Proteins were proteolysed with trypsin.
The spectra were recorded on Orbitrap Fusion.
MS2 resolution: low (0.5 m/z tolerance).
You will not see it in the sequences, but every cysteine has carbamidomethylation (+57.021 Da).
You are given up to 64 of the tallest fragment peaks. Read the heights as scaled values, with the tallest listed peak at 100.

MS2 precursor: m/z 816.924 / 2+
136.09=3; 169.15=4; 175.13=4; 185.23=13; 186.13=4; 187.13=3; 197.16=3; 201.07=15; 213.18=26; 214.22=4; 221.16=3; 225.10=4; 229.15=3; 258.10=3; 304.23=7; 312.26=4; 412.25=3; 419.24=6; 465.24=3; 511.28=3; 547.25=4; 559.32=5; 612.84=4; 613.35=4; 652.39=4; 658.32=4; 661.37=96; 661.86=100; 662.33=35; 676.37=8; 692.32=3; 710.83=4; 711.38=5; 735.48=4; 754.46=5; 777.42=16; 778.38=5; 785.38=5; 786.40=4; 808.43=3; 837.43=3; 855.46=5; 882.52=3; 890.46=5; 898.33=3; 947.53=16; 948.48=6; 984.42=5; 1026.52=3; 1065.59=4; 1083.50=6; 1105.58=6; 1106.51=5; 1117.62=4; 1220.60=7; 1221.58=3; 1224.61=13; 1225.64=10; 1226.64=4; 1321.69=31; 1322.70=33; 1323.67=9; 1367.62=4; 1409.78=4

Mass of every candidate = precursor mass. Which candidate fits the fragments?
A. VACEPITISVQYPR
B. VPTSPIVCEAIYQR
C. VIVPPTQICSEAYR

It's C: VIVPPTQICSEAYR.

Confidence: 99%
Marked peaks:
y1: 175.13
y6: 785.38
y8: 1026.52
y10: 1224.61
y10²⁺: 612.84
y11: 1321.69
y11²⁺: 661.37
b2: 213.18
b3: 312.26
b7: 735.48
a2: 185.23
immonium Y: 136.09
y10+i: 1225.64